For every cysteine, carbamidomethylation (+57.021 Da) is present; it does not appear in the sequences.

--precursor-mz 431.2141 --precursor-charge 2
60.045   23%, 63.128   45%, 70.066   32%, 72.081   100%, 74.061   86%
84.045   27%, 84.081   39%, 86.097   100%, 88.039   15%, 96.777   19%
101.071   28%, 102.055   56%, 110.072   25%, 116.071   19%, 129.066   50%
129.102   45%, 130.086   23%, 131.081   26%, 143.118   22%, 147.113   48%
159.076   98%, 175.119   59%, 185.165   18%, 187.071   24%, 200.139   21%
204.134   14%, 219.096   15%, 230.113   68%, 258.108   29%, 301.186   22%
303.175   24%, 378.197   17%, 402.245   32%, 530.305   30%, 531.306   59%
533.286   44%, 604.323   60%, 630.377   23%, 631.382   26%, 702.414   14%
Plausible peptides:
1. AGEAMVQR	99%
Mods: none
Elemental formula: C34H60N12O12S
Precursor error: -4.4 ppm
Share of listed intensity explained: 38%
Backbone bonds with an ion: 6 of 7
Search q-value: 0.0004
Observed mass: 860.414 Da
Residues the ladder does not order: A1-G2
Fragment ions:
y1+ 175.12
y2+ 303.18
y3+ 402.25
y4+ 533.29
y5+ 604.32
b2+ 129.07
b3+ 258.11
a2+ 101.07
a3+ 230.11
V immonium 72.08
E-H2O immonium 84.05
E immonium 102.06

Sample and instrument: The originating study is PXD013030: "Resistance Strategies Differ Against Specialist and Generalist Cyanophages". Sample details: organism: Synechococcus; treatment: cyanophage infection. Proteins were cut into peptides with trypsin. Run on Q Exactive, fragmented with HCD.